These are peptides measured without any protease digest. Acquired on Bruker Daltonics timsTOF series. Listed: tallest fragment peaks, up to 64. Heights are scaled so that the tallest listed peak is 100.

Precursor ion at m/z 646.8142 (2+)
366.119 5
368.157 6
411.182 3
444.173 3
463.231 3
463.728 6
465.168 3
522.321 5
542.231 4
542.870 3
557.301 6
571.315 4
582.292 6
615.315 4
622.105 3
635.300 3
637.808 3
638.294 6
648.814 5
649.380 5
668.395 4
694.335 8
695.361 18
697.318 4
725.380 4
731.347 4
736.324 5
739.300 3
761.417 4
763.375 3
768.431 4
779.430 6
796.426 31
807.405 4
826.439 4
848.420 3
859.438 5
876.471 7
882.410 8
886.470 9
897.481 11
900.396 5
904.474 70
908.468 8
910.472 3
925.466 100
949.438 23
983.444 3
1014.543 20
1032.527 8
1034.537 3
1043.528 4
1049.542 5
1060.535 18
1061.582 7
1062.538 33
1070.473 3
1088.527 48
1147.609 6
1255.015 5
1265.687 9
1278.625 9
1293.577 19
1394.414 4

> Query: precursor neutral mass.
1291.614 Da, which is the difference m/z − 1.00728 multiplied by 2.

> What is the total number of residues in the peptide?
Residue count: 11.

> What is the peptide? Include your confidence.
TELGRPAAEYW
Est. probability: 99%

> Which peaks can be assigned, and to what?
{"368.157": "y2", "463.231": "b9++", "557.301": "b5", "637.808": "precursor-H2O++", "638.294": "precursor-NH3++", "725.380": "b7", "736.324": "y6", "768.431": "a8", "796.426": "b8", "897.481": "a9", "925.466": "b9", "949.438": "y8", "1060.535": "a10", "1062.538": "y9", "1088.527": "b10"}

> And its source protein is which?
HLA class II histocompatibility antigen, DP beta 1 chain (HLA-DPB1, P04440), residues 78 to 88.

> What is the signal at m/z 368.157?
At m/z 368.157: y2, corresponding to the last 2 residues (YW), charge 1+.

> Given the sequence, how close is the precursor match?
Theoretical m/z = 646.8171, thus error = -4.5 ppm.